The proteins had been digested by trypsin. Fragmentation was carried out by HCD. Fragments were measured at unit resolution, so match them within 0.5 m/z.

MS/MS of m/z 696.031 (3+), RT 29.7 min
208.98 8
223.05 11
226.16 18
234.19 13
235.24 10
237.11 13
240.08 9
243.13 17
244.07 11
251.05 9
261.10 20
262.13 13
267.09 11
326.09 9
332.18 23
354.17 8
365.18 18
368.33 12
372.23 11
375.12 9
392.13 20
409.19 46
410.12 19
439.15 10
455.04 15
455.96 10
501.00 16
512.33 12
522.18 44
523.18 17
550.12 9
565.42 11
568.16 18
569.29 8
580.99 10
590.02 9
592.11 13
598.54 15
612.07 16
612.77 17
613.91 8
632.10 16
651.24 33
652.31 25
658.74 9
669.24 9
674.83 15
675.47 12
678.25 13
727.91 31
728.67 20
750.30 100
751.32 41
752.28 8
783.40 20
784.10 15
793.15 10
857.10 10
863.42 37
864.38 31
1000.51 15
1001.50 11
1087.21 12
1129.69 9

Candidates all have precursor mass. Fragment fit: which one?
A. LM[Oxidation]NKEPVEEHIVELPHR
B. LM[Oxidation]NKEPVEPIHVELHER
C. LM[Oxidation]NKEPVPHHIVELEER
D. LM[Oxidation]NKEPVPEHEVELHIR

Best fit: A
Ion types: b and y; matched: 18 for A, 8 for B, 8 for C and 6 for D.

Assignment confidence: almost certain
Peak identities:
ion	m/z
b2+	261.10
y5++	326.09
b6++	365.18
b3+	375.12
y3-NH3+	392.13
y3+	409.19
y8++	501.00
y4+	522.18
y4+ M+1	523.18
y9++	565.42
y5+	651.24
b11++	669.24
y12++	727.91
y6+	750.30
y6+ M+1	751.32
y7+	863.42
y8+	1000.51
y8+ M+1	1001.50